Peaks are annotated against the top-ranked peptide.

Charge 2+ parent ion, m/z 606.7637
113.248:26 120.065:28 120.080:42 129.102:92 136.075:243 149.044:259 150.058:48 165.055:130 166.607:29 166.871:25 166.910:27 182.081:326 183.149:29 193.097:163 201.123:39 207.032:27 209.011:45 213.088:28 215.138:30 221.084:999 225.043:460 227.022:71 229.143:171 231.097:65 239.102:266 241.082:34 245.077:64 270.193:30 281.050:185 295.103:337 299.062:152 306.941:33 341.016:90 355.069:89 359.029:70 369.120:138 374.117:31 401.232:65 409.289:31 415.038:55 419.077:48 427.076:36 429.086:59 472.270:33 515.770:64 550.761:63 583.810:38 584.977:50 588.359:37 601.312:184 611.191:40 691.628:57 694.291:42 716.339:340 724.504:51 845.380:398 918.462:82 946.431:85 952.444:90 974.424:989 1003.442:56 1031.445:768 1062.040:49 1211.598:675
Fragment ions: 182.08 = y1; 239.10 = y2; 270.19 = b2; 401.23 = b3; 472.27 = b4; 601.31 = b5; 716.34 = b6; 845.38 = b7; 974.42 = b8; 1031.45 = b9; 946.43 = a8; 374.12 = int(EDE); 136.08 = Y immonium
Peptide candidates:
  RLMAEDEEGY (0.99)
PTMs: none
Formula: C50H77N13O20S
Precursor mass error: -0.0 ppm
Explained intensity: 40%
Observed mass: 1211.513 Da

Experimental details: Organism of origin: Homo sapiens. Experimental condition: strain: CAMA-1; material: cell line; health: breast adenocarcinoma (HR+); treatment: abemaciclib. Measurement was carried out with no protease digestion. The experiment used LTQ FT as its mass spectrometer.